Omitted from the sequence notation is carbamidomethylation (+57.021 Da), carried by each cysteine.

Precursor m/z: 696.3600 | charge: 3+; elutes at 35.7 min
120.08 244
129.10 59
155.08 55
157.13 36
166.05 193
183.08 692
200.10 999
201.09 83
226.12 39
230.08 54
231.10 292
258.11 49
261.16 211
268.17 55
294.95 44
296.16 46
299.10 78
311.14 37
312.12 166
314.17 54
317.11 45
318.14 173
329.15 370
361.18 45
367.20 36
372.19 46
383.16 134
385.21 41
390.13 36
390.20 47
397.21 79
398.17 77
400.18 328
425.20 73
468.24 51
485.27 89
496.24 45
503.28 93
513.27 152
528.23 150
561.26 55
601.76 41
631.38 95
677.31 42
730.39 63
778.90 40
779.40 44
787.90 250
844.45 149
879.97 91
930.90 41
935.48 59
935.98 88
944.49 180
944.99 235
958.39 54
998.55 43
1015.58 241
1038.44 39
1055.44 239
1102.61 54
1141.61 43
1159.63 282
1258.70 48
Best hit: AQEAIN(deam)NSVGSPSSIKLENK, 0.90; alternatively AQEAINN(deam)SVGSPSSIKLENK, 0.10
Calculated mass: 2086.0542 Da; Precursor mass error: +1.9 ppm; Matched intensity: 72%; Species: Homo sapiens; Order taken from the database: A1-Q2, N7-S8, P12-I15, N19-K20
Explained peaks, assuming the first: 129.10 -> y1-H2O, 183.08 -> b2-NH3, 200.10 -> b2, 201.09 -> internal EA, 230.08 -> internal N(deam)N, 258.11 -> internal QE, 261.16 -> y2, 296.16 -> internal EAI-H2O, 299.10 -> internal N(deam)NS-H2O, 311.14 -> b3-H2O, 312.12 -> b3-NH3, 314.17 -> internal EAI, 317.11 -> internal N(deam)NS, 329.15 -> b3, 372.19 -> y3-H2O, 383.16 -> b4-NH3, 385.21 -> internal PSSI, 390.20 -> y3, 400.18 -> b4, 485.27 -> y4-H2O, 496.24 -> b5-NH3, 503.28 -> y4, 513.27 -> b5, 631.38 -> y5, 730.39 -> y14 2+, 778.90 -> y15-H2O 2+, 779.40 -> y15-NH3 2+, 787.90 -> y15 2+, 844.45 -> y16 2+, 879.97 -> y17 2+, 935.48 -> y18-H2O 2+, 935.98 -> y18-NH3 2+, 944.49 -> y18 2+, 944.99 -> y18 2+ isotope, 998.55 -> y9-NH3, 1015.58 -> y9, 1102.61 -> y10, 1159.63 -> y11, 1258.70 -> y12

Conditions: The sample material stems from Homo sapiens. The digestion used trypsin. Peptide fragmentation: HCD.